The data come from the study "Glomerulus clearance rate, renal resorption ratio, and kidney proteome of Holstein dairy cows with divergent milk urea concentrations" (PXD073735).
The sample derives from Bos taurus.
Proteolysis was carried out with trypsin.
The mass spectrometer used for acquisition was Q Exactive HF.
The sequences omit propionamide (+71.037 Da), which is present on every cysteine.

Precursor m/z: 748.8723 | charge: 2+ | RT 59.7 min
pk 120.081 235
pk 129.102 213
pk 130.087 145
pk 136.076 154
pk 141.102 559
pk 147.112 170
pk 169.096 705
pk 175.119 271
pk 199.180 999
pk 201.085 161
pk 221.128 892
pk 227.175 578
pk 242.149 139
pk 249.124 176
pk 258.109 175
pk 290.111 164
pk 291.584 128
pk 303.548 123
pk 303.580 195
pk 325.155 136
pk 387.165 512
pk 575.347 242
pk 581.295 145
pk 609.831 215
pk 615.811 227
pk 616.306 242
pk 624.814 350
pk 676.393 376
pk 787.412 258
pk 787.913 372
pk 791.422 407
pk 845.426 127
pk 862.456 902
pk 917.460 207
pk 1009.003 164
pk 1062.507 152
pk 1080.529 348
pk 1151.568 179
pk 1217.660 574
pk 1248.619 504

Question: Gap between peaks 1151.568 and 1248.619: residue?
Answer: Gap: 97.051 | Match: proline (P) | Residue mass: 97.053

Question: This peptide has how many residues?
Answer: Peptide length = 13 residues.

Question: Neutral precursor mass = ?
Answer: 1495.730 Da, calculated as (m/z − 1.00728) × 2.

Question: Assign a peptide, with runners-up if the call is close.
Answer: TFPAW(+31.99)ADTSILSR
Estimated confidence: 0.90

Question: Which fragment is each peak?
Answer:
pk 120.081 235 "immonium F"
pk 129.102 213 "none"
pk 130.087 145 "none"
pk 136.076 154 "none"
pk 141.102 559 "internal-PA-28"
pk 147.112 170 "none"
pk 169.096 705 "internal-PA"
pk 175.119 271 "y1"
pk 199.180 999 "internal-IL-28"
pk 201.085 161 "none"
pk 221.128 892 "a2"
pk 227.175 578 "internal-IL"
pk 242.149 139 "none"
pk 249.124 176 "b2"
pk 258.109 175 "none"
pk 290.111 164 "internal-AW(+31.99)"
pk 291.584 128 "none"
pk 303.548 123 "none"
pk 303.580 195 "none"
pk 325.155 136 "none"
pk 387.165 512 "internal-PAW(+31.99)"
pk 575.347 242 "y5"
pk 581.295 145 "none"
pk 609.831 215 "none"
pk 615.811 227 "y11-18(2+)"
pk 616.306 242 "y11-17(2+)"
pk 624.814 350 "y11(2+)"
pk 676.393 376 "y6"
pk 787.412 258 "none"
pk 787.913 372 "none"
pk 791.422 407 "y7"
pk 845.426 127 "y8-17"
pk 862.456 902 "y8"
pk 917.460 207 "none"
pk 1009.003 164 "none"
pk 1062.507 152 "y9-18"
pk 1080.529 348 "y9"
pk 1151.568 179 "y10"
pk 1217.660 574 "none"
pk 1248.619 504 "y11"